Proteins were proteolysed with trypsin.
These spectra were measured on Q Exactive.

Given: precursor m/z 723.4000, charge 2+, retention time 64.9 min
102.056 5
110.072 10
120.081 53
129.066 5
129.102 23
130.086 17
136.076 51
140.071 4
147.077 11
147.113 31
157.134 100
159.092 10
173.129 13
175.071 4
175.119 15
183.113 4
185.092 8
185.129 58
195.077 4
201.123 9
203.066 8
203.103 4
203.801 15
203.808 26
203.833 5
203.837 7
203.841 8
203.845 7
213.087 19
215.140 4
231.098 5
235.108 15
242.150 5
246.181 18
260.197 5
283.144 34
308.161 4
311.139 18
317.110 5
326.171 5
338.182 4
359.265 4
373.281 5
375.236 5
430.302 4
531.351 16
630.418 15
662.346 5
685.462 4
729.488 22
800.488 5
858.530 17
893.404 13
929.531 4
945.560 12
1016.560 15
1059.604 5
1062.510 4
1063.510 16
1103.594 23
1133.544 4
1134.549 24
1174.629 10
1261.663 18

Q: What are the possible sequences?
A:
- ALSDNSEVVTAIVK: 0.99

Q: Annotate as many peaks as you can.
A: {"immonium E": 102.056, "y1-H2O": 129.102, "y1-NH3": 130.086, "y1": 147.113, "a2": 157.134, "b2": 185.129, "y2": 246.181, "internal-SDN": 317.110, "y3": 359.265, "y4": 430.302, "y5": 531.351, "y6": 630.418, "y7": 729.488, "y8": 858.530, "y9": 945.560, "y10": 1059.604, "y11": 1174.629, "y12": 1261.663}

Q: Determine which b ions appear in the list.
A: b2.

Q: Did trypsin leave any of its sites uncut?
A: Zero missed sites.

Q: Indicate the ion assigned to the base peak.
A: m/z 157.134 is labelled a2, which refers to the first 2 residues (AL), charge 1+, minus CO.